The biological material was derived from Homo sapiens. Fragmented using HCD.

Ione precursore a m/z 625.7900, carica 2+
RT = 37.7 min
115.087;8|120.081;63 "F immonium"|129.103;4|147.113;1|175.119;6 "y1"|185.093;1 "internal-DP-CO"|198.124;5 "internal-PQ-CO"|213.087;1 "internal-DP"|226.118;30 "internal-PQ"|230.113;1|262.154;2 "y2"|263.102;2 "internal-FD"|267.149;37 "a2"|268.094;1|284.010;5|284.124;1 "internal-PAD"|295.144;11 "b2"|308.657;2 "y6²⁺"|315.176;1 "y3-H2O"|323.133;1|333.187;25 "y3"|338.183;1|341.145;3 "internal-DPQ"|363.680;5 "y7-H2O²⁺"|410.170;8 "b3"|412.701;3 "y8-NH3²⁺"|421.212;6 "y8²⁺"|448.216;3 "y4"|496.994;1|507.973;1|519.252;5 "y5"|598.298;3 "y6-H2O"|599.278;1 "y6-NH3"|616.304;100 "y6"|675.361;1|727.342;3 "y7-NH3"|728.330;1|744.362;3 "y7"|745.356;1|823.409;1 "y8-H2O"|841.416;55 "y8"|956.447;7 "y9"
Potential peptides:
1. FFDPQPADASR | fairly confident
Modified residues: none; Theoretical neutral mass: 1249.5728 Da; Precursor error: -5.8 ppm; Share of listed intensity explained: 93%; Precursor neutral mass: 1249.565 Da